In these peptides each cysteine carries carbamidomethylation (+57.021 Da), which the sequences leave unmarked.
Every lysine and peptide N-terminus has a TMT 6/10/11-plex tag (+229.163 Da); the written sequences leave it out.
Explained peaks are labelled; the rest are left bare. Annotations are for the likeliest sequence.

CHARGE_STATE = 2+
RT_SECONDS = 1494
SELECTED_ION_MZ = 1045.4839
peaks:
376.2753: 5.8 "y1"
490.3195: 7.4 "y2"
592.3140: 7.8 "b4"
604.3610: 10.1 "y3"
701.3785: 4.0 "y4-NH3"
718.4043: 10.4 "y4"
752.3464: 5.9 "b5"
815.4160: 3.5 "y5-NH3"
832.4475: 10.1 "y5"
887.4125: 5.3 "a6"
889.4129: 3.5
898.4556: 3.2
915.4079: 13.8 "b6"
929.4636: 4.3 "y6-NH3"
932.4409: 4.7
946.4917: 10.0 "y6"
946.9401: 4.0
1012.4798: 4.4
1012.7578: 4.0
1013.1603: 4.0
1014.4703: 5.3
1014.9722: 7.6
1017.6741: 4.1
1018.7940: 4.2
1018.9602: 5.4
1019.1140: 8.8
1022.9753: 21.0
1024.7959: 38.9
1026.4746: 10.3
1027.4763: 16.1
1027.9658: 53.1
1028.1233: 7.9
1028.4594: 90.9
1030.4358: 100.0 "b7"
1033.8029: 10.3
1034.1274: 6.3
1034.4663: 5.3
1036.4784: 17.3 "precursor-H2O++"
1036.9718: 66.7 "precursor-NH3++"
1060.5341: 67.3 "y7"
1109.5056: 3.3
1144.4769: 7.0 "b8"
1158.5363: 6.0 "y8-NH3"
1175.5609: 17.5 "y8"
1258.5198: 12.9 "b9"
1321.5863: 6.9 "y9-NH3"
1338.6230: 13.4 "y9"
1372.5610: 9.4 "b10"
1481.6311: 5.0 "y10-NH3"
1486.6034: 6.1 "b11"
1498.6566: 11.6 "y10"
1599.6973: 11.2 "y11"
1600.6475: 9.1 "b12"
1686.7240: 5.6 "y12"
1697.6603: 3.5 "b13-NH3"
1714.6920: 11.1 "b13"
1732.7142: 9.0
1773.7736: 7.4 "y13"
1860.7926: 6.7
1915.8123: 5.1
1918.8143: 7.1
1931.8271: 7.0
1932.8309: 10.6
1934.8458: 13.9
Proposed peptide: SSSTCYDNNNNNNK
Est. probability: 0.99
Modified residues: only the fixed ones; Molecular formula: C77[13C]8H134N24[15N]2O33S; Calculated monoisotopic mass: 2088.9536 Da; Precursor error: -0.2 ppm; Share of listed intensity explained: 56%; Backbone bonds with an ion: 13 of 13; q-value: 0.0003; Protein match: DUF726-domain-containing protein (PF3D7_1205900, Q8I5Y6); Position in protein: 78-91; Protein's organism: Plasmodium falciparum; Observed mass: 2088.953 Da; Order not shown by the fragments: none

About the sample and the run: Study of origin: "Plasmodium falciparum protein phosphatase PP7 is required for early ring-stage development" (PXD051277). Species sampled: Plasmodium falciparum 3D7. Proteins were digested with trypsin. The spectra come from Orbitrap Eclipse, and fragmentation was by CID.